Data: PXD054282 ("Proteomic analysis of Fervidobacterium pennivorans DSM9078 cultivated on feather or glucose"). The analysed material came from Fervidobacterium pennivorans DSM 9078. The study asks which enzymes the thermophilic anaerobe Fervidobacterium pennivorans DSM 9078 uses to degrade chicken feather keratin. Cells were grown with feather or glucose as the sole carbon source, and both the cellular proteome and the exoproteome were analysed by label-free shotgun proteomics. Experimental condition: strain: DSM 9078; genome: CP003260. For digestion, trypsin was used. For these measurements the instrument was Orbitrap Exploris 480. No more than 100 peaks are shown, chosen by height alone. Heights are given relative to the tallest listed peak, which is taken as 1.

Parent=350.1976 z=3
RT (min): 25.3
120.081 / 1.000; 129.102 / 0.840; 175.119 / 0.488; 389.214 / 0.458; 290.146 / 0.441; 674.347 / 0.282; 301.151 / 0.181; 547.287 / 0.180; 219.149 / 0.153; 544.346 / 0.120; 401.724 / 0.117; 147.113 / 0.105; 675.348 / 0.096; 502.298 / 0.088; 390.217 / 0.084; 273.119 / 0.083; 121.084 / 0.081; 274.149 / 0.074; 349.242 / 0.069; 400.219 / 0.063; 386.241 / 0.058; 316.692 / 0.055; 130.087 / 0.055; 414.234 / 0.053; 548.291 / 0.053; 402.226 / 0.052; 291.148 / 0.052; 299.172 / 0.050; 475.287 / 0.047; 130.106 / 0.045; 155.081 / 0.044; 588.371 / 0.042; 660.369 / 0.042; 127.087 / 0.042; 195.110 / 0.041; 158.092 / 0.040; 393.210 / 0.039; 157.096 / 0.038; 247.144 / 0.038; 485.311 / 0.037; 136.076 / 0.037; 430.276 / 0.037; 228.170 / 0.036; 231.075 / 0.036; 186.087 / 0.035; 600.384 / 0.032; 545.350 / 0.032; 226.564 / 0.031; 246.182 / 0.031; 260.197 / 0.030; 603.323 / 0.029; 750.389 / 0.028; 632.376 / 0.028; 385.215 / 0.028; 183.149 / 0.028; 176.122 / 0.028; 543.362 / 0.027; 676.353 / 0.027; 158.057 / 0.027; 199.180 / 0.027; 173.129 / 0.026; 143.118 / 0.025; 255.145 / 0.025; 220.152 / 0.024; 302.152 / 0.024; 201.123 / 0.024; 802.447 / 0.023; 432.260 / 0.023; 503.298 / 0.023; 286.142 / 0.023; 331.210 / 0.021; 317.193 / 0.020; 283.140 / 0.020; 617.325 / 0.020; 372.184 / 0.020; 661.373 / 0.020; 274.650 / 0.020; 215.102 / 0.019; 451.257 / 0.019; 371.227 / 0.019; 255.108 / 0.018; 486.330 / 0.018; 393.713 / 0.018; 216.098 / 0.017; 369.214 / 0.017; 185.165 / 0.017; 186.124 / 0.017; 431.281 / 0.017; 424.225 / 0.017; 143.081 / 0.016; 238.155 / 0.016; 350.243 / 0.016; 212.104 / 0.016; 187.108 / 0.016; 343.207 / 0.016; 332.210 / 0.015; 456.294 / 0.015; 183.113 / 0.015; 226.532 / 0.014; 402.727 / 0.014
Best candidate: FVKGDIVDR
Match probability: 0.99
Mods: none; Formula: C47H77N13O14; Calculated monoisotopic mass: 1047.5713 Da; Precursor error: -0.3 ppm; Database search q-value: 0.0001; Protein: dTDP-glucose 4,6-dehydratase (Ferpe_1106, H9UCG7); Position in protein: 55-63; Neutral mass: 1047.571 Da; Order not fixed by the main ion series: none
Identified fragments: 175.119 (y(1)+); 290.146 (y(2)+); 389.214 (y(3)+); 195.110 (y(3)++); 502.298 (y(4)+); 617.325 (y(5)+); 674.347 (y(6)+); 802.447 (y(7)+); 401.724 (y(7)++); 451.257 (y(8)++); 247.144 (b(2)+); 432.260 (b(4)+); 547.287 (b(5)+); 274.149 (b(5)++); 660.369 (b(6)+); 158.092 (y(1)-NH3+); 273.119 (y(2)-NH3+); 372.184 (y(3)-NH3+); 393.210 (y(7)-NH3++); 219.149 (a(2)+); 632.376 (a(6)+); 186.124 (internal-KG); 187.108 (internal-VD-CO); 215.102 (internal-VD); 228.170 (internal-VK); 286.142 (internal-GDI); 301.151 (internal-KGD); 400.219 (internal-VKGD); 414.234 (internal-KGDI); 120.081 (imm(F)); 121.084 (imm(F) 13C); 176.122 (y(1)+ 13C); 220.152 (a(2)+ 13C); 274.650 (b(5)++ 13C); 291.148 (y(2)+ 13C); 302.152 (internal-KGD 13C); 390.217 (y(3)+ 13C); 393.713 (y(7)-NH3++ 13C); 402.226 (y(7)++ 13C); 402.727 (y(7)++ 13C2); 503.298 (y(4)+ 13C); 548.291 (b(5)+ 13C); 661.373 (b(6)+ 13C); 675.348 (y(6)+ 13C); 676.353 (y(6)+ 13C2)